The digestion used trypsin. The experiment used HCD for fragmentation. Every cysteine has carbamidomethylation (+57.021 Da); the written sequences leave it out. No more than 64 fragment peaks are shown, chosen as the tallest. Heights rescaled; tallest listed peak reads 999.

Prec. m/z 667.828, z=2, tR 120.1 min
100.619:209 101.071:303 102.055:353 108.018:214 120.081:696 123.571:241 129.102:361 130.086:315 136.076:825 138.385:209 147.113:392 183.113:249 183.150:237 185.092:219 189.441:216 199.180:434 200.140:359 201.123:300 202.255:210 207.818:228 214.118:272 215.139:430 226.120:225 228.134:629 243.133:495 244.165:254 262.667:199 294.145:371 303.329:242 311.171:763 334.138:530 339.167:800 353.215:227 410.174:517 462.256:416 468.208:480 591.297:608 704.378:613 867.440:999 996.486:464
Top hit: (pyro)-QNLEYLEDSLK
Probability correct: 99%
Modifications: cyclisation to pyroglutamate on the N-terminus | Theoretical neutral mass: 1333.6402 Da | Cleavages seen: 6 of 10
Peak labels:
100.619 209 unassigned
101.071 303 immonium Q
102.055 353 immonium E
108.018 214 unassigned
120.081 696 unassigned
123.571 241 unassigned
129.102 361 y1-H2O
130.086 315 y1-NH3
136.076 825 immonium Y
138.385 209 unassigned
147.113 392 y1
183.113 249 int(SL-H2O)
183.150 237 unassigned
185.092 219 unassigned
189.441 216 unassigned
199.180 434 unassigned
200.140 359 int(NL-CO)
201.123 300 int(SL)
202.255 210 unassigned
207.818 228 unassigned
214.118 272 unassigned
215.139 430 int(LE-CO)
226.120 225 unassigned
228.134 629 int(NL)
243.133 495 int(LE)
244.165 254 unassigned
262.667 199 unassigned
294.145 371 unassigned
303.329 242 unassigned
311.171 763 a3
334.138 530 unassigned
339.167 800 b3
353.215 227 unassigned
410.174 517 unassigned
462.256 416 y4
468.208 480 b4
591.297 608 y5
704.378 613 y6
867.440 999 y7
996.486 464 y8